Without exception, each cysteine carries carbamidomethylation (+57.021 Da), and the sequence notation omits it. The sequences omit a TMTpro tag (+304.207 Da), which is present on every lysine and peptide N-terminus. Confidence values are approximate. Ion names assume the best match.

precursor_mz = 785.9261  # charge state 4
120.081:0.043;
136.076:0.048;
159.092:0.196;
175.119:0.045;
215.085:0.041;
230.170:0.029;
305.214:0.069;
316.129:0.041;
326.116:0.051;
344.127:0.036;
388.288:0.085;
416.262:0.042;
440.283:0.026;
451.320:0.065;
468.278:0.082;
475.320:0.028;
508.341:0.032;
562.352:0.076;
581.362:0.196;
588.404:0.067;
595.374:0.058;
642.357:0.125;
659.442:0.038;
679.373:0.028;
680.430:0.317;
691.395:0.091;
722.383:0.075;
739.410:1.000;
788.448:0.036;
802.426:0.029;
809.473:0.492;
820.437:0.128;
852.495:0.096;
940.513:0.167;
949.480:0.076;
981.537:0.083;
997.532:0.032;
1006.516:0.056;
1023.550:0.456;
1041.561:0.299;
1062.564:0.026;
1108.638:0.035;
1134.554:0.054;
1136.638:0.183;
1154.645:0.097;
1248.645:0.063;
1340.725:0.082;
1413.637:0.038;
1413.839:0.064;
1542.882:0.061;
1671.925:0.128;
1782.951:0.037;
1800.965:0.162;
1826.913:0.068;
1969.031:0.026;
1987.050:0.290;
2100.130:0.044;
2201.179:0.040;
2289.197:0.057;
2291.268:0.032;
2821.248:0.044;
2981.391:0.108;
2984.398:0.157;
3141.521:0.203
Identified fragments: 175.119 = y1, 416.262 = y3, 642.357 = y5, 739.410 = y6, 852.495 = y7, 981.537 = y8, 1413.839 = y9, 1542.882 = y10, 1671.925 = y11, 1800.965 = y12, 1987.050 = y13, 2100.130 = y14, 2201.179 = y15, 468.278 = b1, 581.362 = b2, 680.430 = b3, 809.473 = b4, 940.513 = b5, 1041.561 = b6, 1154.645 = b7, 1340.725 = b8, 2289.197 = b13, 722.383 = y6-NH3, 1782.951 = y12-H2O, 1969.031 = y13-H2O, 1023.550 = b6-H2O, 1136.638 = b7-H2O, 440.283 = a1, 316.129 = int(WE), 562.352 = int(EK), 691.395 = int(EEK), 820.437 = int(EEEK), 136.076 = Imm-Y, 159.092 = Imm-W, 305.214 = cleaved tag
Putative peptide: YIVEMTIWEEEKELPPELQR
Confidence: very high
Other possibilities: none in contention
Modified residues: only the fixed ones
Chemical formula: C131[13C]14H228N28[15N]4O42S
Calculated monoisotopic mass: 3139.6761 Da
Mass error: -0.2 ppm
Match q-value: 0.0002
Precursor neutral mass: 3139.675 Da

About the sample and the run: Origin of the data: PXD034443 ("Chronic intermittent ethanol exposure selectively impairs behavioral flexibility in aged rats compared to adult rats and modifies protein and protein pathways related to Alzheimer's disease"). This one is from Rattus norvegicus. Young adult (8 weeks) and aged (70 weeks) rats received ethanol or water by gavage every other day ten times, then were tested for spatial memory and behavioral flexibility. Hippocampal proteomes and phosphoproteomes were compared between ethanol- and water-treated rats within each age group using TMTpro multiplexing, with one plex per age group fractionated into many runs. Experimental condition: material: hippocampus; time: aged (70 weeks old at start); tmt mix: ethanol gavage and water gavage rats; fraction: 23. The proteins had been digested by trypsin. Spectra from Q Exactive HF.